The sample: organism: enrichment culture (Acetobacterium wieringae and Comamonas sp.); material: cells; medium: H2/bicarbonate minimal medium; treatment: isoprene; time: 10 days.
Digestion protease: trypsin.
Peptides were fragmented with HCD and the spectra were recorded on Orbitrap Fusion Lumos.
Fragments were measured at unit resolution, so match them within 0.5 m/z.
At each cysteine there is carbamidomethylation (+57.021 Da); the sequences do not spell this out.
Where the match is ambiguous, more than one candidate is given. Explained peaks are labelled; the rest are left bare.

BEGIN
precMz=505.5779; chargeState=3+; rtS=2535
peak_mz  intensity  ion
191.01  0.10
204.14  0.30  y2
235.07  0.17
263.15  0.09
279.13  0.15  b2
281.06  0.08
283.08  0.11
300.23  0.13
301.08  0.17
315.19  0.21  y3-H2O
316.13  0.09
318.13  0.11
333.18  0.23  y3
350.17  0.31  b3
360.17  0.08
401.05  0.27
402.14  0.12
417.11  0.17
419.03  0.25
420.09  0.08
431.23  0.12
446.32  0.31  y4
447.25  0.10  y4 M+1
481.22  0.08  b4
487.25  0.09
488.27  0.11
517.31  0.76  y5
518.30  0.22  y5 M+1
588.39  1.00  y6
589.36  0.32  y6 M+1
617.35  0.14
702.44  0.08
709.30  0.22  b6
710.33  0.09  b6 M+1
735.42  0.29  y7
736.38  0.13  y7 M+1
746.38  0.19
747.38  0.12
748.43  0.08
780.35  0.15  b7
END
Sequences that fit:
* YDAMLDAFAALEGK (confidence 99%)
Molecular formula: C68H103N15O22S; Calculated monoisotopic mass: 1513.7123 Da; Mass error: -0.3 ppm; Intensity explained: 62%; Cleavages seen: 10 of 13; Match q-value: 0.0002; Precursor neutral mass: 1513.712 Da; Residues whose order the peaks leave open: Y1-D2, L5-D6, G13-K14